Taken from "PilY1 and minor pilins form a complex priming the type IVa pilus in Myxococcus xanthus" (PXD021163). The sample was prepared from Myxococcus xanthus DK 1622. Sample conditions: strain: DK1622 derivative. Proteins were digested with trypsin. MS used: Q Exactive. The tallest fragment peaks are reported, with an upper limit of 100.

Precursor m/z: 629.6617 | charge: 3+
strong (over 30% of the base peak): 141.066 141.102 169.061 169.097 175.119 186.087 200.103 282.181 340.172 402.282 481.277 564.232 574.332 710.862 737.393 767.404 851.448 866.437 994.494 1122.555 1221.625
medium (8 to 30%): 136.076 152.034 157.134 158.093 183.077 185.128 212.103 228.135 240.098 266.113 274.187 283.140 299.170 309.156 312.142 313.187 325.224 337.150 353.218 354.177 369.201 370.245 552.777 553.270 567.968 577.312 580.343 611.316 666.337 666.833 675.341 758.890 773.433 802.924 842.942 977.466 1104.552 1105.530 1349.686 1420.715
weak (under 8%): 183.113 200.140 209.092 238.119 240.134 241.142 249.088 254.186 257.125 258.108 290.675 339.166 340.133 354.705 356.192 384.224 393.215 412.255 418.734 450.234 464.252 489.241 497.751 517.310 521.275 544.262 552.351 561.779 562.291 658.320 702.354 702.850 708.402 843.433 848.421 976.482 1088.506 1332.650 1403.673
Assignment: ANPALAQVQQEYGDKVR [0.99]
Mods: none; Elemental formula: C81H131N25O27; Theoretical neutral mass: 1885.9646 Da; Mass error: -0.7 ppm; Matched intensity: 82%; Cleavages seen: 15 of 16; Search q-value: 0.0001; Organism: Myxococcus xanthus; Neutral mass: 1885.963 Da
Assignments: 136.076 is immonium Y, 141.102 is internal PA-CO, 157.134 is internal AL-CO, 158.093 is a2, 169.061 is b2-NH3, 169.097 is internal PA, 175.119 is y1, 185.128 is internal AL, 186.087 is b2, 200.103 is internal AQ, 200.140 is internal QV-CO, 212.103 is internal NP, 228.135 is internal QV, 240.098 is internal QE-H2O, 257.125 is internal QQ, 258.108 is internal QE, 266.113 is b3-NH3, 274.187 is y2, 282.181 is internal PAL, 283.140 is b3, 299.170 is internal AQV, 313.187 is internal LAQ, 337.150 is b4-NH3, 353.218 is internal PALA, 354.177 is b4, 356.192 is internal QVQ, 369.201 is y6 2+, 384.224 is internal ALAQ, 402.282 is y3, 412.255 is internal LAQV, 450.234 is b5-NH3, 481.277 is internal PALAQ, 489.241 is y8-NH3 2+, 497.751 is y8 2+, 517.310 is y4, 521.275 is b6-NH3, 552.777 is y9-H2O 2+, 553.270 is y9-NH3 2+, 561.779 is y9 2+, 567.968 is y15 3+, 574.332 is y5, 580.343 is internal PALAQV, 611.316 is y10 2+, 666.337 is y11-H2O 2+, 666.833 is y11-NH3 2+, 675.341 is y11 2+, 702.354 is y12-NH3 2+, 702.850 is y12-NH3 2+ isotope, 710.862 is y12 2+, 737.393 is y6, 758.890 is y13-NH3 2+, 767.404 is y13 2+, 802.924 is y14 2+, 842.942 is y15-NH3 2+, 848.421 is y7-H2O, 851.448 is y15 2+, 866.437 is y7, 976.482 is y8-H2O, 977.466 is y8-NH3, 994.494 is y8, 1104.552 is y9-H2O, 1105.530 is y9-NH3, 1122.555 is y9, 1221.625 is y10, 1332.650 is y11-NH3, 1349.686 is y11, 1420.715 is y12